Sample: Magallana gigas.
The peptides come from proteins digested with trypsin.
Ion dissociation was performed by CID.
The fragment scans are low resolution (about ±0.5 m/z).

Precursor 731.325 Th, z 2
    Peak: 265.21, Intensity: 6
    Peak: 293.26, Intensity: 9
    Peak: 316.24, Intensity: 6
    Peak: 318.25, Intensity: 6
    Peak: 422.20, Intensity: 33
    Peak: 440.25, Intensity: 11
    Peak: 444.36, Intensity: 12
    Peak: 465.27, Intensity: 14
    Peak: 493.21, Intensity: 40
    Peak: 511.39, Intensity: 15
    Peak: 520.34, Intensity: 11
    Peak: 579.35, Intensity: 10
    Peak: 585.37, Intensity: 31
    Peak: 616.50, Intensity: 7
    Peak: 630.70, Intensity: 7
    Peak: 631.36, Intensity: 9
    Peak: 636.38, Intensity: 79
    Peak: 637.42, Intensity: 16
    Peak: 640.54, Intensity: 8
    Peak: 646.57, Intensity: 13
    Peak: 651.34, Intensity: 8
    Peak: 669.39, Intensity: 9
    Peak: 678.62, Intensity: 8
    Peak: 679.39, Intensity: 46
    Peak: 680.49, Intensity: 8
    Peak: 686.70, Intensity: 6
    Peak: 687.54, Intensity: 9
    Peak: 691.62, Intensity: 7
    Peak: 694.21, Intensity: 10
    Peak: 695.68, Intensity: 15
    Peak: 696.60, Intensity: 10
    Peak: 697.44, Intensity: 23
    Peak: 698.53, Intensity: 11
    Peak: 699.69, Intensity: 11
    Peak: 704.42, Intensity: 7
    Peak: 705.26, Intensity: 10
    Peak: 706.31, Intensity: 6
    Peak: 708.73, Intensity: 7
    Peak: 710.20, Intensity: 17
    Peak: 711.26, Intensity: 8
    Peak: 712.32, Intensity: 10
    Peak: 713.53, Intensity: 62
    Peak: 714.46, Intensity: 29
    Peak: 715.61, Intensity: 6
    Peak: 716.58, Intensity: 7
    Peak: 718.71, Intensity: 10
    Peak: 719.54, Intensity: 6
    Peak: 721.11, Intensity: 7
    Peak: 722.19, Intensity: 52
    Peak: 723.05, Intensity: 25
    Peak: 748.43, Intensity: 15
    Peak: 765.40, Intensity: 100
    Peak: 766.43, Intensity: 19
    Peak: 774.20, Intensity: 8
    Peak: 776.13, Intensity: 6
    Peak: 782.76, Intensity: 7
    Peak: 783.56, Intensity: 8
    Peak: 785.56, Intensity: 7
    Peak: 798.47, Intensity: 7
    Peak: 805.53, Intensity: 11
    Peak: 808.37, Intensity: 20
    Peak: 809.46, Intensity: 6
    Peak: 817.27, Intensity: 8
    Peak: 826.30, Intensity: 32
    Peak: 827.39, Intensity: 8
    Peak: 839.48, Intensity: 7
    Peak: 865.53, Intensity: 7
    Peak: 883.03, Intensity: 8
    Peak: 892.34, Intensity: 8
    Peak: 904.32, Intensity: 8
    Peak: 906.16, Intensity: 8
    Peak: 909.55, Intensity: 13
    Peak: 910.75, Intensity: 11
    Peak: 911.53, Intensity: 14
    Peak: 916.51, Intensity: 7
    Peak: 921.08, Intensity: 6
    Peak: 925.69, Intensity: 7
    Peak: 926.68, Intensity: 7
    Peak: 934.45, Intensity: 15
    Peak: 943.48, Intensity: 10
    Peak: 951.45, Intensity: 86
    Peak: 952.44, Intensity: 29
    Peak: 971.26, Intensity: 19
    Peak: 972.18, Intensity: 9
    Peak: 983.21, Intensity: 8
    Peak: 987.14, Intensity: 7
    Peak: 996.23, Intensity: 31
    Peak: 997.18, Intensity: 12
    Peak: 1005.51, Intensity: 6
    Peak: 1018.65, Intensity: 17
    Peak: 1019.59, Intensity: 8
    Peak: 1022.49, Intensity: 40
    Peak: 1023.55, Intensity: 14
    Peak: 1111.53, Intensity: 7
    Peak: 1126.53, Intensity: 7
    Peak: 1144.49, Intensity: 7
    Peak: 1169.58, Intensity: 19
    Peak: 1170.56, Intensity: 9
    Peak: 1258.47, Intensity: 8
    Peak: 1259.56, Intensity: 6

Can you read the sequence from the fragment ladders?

From precursor m/z 731.325 and charge 2+, the neutral mass comes to 1460.635 Da.

y ladder, starting at 19.018 for water plus a proton, read from the C-terminus:
y? 318.25: +299.23 = maybe L/I + W; order not shown
y? 465.27: +147.02 = F
y? 579.35: +114.08 = N
y? 636.38: +57.03 = G
y? 765.40: +129.02 = E
y? 951.45: +186.05 = W
y? 1022.49: +71.04 = A
y? 1169.58: +147.09 = F
From the end of the y ladder to the whole peptide (MH+): 292.06 = maybe E + Y; order not shown

b series, N-terminal residue first, counted from a proton (1.007):
b2 293.26: +292.25 = maybe E + Y; order not shown
b3 440.25: +146.99 = F
b4 511.39: +71.14 = A
b5 697.44: +186.05 = W
b6 826.30: +128.86 = E
b? 1144.49: +318.19 = a gap of unknown composition
b? 1258.47: +113.98 = N
Subtracting water and the last b ion from MH+: 185.16 = maybe A + N, or G + K/Q; order not shown

Putting the steps together: {292.25}FAWEGNFN{185.16}. This is not a full sequence.

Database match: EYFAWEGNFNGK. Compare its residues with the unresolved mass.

292.25 = EY (calculated 292.106)
185.16 = GK (calculated 185.116)
Peptide mass: 1460.636 Da (calculated).

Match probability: 99%
Assignments: 265.21: a2; 293.26: b2; 318.25: y3; 422.20: b3-H2O; 440.25: b3; 465.27: y4; 493.21: b4-H2O; 511.39: b4; 579.35: y5; 585.37: y10^2+; 636.38: y6; 637.42: y6 iso1; 669.39: a5; 679.39: b5-H2O; 680.49: b5-H2O iso1; 697.44: b5; 698.53: b5 iso1; 722.19: precursor-H2O^2+; 765.40: y7; 766.43: y7 iso1; 798.47: a6; 808.37: b6-H2O; 809.46: b6-H2O iso1; 826.30: b6; 827.39: b6 iso1; 865.53: b7-H2O; 934.45: y8-NH3; 951.45: y8; 952.44: y8 iso1; 1005.51: y9-NH3; 1022.49: y9; 1023.55: y9 iso1; 1126.53: b9-H2O; 1144.49: b9; 1169.58: y10; 1170.56: y10 iso1; 1258.47: b10; 1259.56: b10 iso1